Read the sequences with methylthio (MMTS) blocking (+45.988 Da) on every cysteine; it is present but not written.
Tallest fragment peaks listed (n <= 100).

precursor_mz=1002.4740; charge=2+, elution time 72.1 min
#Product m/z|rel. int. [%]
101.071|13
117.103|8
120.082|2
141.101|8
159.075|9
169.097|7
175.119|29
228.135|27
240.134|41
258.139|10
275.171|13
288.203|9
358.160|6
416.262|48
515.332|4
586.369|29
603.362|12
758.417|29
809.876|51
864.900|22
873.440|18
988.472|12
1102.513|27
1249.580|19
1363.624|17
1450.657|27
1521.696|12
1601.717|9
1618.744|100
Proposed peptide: GTVQPASNFNDDGDAQVLR [0.99]
Calculated mass: 2002.9344 Da
Precursor mass error: -0.5 ppm
Explained intensity: 84%
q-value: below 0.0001
Order not shown by the fragments: G1-T2, V3-Q4, G13-D14, Q16-V17
Peaks accounted for:
- 175.119: y1+
- 288.203: y2+
- 515.332: y4+
- 586.369: y5+
- 758.417: y7+
- 873.440: y8+
- 988.472: y9+
- 1102.513: y10+
- 1249.580: y11+
- 1363.624: y12+
- 1450.657: y13+
- 1521.696: y14+
- 1618.744: y15+
- 809.876: y15++
- 159.075: b2+
- 1601.717: y15-NH3+
- 864.900: y16-H2O++
- 240.134: b3-H2O+
- 141.101: int. PA-CO
- 169.097: int. PA
- 228.135: int. VQ
- 101.071: imm(Q)
- 120.082: imm(F)

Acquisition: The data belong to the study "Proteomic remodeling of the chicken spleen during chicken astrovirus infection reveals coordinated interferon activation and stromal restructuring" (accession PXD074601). In terms of species, the sample is from Gallus gallus. Conditions of this sample: strain: specific-pathogen-free White Leghorn; material: spleen; time: 4 days post-infection. Protease: trypsin. Data were collected on Q Exactive.